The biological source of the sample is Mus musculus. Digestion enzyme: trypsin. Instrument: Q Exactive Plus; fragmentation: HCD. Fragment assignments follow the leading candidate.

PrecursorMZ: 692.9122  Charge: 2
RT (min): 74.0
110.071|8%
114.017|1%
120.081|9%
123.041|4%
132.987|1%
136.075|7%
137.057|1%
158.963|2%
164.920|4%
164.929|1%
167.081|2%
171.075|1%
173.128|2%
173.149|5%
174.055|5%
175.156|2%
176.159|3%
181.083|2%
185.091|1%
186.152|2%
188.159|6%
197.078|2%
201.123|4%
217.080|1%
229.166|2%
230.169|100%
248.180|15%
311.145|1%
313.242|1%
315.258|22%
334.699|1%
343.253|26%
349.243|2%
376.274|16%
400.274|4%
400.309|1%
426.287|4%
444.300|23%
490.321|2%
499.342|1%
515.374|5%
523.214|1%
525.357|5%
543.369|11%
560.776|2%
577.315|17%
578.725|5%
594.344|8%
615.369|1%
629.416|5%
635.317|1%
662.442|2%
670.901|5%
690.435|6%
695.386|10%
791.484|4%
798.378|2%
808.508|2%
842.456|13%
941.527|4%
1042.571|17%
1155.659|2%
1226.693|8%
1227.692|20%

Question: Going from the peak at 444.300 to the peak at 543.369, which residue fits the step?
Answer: The match is valine (V): gap 99.069, residue mass 99.068.

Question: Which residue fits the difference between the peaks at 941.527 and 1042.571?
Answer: The gap is 101.044, which matches threonine (T), residue mass 101.048.

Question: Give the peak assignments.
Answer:
120.081 imm(F)
173.128 internal TV-CO
201.123 internal TV
230.169 cleaved tag
315.258 a1+
343.253 b1+
376.274 y1+
426.287 b2-H2O+
444.300 b2+
515.374 a3+
525.357 b3-H2O+
543.369 b3+
577.315 y2-NH3+
594.344 y2+
662.442 a4+
690.435 b4+
695.386 y3+
791.484 b5+
842.456 y4+
941.527 y5+
1042.571 y6+

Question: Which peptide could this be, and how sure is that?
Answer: [TMT6plex]-ITVFTW[Dioxidation]K[TMT6plex]
Est. probability: 0.90

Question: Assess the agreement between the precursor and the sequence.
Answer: By calculation the m/z is 692.9157, which means an error of -5.0 ppm.

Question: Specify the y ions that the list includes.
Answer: y1, y2, y3, y4, y5 and y6.

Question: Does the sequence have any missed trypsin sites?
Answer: No, none.